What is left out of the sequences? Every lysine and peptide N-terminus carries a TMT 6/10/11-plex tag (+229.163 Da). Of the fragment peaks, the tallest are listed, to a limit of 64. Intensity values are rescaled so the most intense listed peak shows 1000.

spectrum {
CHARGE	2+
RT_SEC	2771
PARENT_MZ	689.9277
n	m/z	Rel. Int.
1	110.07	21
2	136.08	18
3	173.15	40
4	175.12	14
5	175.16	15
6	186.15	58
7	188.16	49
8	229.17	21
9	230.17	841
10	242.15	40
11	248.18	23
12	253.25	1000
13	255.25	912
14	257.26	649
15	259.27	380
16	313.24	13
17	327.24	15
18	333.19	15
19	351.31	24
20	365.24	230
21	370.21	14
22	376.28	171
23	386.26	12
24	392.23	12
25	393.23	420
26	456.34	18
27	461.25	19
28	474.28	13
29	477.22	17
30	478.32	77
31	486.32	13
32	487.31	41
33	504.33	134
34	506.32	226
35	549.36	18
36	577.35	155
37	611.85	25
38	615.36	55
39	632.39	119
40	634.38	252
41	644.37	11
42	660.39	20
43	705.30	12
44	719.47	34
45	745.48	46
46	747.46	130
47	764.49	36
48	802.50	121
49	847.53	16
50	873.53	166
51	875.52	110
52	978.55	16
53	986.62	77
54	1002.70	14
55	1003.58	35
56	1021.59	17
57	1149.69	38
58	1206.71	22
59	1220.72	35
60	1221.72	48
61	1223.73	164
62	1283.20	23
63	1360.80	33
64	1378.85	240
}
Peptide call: YIAGLQQK (0.99)
Error: +1.6 ppm | Explained intensity: 50% | Cleavages seen: 7 of 7 | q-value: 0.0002 | Protein: Proteasome subunit alpha type (KIW84_043071, A0A9D5AU69) | Observed mass: 1377.841 Da
Ions assigned: 136.08 = Y immonium; 230.17 = cleaved tag; 242.15 = int. IAG; 365.24 = a1; 370.21 = int. LQQ; 376.28 = y1; 393.23 = b1; 478.32 = a2; 486.32 = y2-18; 487.31 = y2-17; 504.33 = y2; 506.32 = b2; 549.36 = a3; 577.35 = b3; 615.36 = y3-17; 632.39 = y3; 634.38 = b4; 719.47 = a5; 745.48 = y4; 747.46 = b5; 802.50 = y5; 847.53 = a6; 873.53 = y6; 875.52 = b6; 986.62 = y7; 1003.58 = b7; 1378.85 = precursor

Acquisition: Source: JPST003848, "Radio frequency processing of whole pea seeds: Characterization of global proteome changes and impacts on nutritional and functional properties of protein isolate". Biological source: Lathyrus oleraceus subsp. oleraceus. Sample conditions: material: seed protein isolate. The proteins underwent trypsin digestion. Note that the instrument was Q Exactive.